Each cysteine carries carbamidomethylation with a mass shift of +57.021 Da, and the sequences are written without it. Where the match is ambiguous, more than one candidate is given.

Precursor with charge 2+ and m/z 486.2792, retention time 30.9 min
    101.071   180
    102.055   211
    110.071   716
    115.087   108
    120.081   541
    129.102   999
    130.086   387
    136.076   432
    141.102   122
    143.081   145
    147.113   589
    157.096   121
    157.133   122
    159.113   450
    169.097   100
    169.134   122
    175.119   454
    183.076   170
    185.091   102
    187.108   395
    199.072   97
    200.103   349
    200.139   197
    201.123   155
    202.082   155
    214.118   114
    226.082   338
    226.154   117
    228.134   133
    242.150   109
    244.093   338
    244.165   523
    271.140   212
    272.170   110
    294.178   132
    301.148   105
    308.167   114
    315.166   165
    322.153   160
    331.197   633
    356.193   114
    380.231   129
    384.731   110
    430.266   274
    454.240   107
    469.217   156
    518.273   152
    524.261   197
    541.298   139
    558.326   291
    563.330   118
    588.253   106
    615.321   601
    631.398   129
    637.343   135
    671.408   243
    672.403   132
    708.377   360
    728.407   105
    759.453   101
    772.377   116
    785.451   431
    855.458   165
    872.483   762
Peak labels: 147.11 y1 +K | 244.17 y2 +P | 331.20 y3 +S | 430.27 y4 +V | 558.33 y5 +Q | 671.41 y6 +L | 785.45 y7 +N | 872.48 y8 +S | 187.11 b2 +VS | 301.15 b3 +N | 129.10 y1-18 | 130.09 y1-17 | 226.15 y2-18 | 541.30 y5-17 | 855.46 y8-17 | 169.10 b2-18 | 159.11 a2 | 315.17 SNL internal | 356.19 NLQ internal | 101.07 immonium Q
Plausible peptides: {"VSNLQVSPK": 0.99}
Modified residues: none
Precursor mass error: -0.9 ppm
Share of listed intensity explained: 44%
Bond coverage: 8 of 8
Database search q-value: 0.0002
Taxon: Homo sapiens
Precursor neutral mass: 970.544 Da

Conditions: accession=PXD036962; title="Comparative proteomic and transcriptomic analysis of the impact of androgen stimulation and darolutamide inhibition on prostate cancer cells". The sample was sourced from Homo sapiens. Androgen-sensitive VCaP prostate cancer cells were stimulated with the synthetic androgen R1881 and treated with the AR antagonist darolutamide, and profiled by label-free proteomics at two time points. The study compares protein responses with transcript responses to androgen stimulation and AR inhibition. Sample details: strain: VCaP; material: prostate cancer cell line. The proteins were cleaved with trypsin. Mass spectrometer Q Exactive Plus, fragmentation HCD.